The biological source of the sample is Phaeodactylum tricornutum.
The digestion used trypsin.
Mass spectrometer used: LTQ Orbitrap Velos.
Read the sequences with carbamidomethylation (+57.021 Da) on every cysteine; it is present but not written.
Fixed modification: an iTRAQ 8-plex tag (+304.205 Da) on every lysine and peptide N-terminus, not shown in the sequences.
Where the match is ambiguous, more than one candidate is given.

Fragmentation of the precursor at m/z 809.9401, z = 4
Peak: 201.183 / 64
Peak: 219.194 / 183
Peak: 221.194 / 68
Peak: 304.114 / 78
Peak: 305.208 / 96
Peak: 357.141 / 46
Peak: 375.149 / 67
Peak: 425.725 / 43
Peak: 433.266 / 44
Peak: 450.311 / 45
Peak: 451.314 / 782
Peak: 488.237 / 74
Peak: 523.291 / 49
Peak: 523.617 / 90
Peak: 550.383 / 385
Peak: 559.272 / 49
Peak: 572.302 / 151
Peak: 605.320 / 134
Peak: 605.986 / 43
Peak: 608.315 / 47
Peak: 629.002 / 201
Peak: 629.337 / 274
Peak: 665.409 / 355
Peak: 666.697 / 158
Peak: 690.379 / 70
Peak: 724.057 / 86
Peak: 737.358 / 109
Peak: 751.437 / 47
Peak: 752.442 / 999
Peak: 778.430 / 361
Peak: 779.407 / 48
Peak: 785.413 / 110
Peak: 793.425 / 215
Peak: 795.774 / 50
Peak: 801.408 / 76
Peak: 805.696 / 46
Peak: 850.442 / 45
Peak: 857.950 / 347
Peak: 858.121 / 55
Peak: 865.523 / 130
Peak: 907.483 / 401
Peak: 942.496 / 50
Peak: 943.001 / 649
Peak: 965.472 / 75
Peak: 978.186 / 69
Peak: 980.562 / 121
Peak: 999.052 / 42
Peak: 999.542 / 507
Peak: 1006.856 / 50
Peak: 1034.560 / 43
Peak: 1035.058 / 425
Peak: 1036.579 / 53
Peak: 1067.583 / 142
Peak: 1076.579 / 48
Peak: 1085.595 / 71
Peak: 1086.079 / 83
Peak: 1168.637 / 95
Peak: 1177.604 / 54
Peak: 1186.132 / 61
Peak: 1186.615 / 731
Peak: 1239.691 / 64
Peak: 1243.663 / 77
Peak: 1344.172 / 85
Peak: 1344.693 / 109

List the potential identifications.
STDEIDSTKEVALATSDISDVK
Chance of being right: 99%

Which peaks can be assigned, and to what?
ion	m/z
internal-DST	304.114
internal-ATSD	375.149
y5(2+)	433.266
y1	451.314
y2	550.383
b3	608.315
y3	665.409
b4	737.358
y4	752.442
b9(2+)	793.425
b5	850.442
b10(2+)	857.950
y5	865.523
b11(2+)	907.483
b12(2+)	943.001
b6	965.472
y6	980.562
b13(2+)	999.542
b14(2+)	1035.058
y7	1067.583
b15-H2O(2+)	1076.579
b15(2+)	1085.595
y8	1168.637
b17-H2O(2+)	1177.604
b17(2+)	1186.615
b20(2+)	1344.172

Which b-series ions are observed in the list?
b3, b4, b5, b6, b9, b10, b11, b12, b13, b14, b15, b17 and b20.

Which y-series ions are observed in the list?
y1, y2, y3, y4, y5, y6, y7 and y8.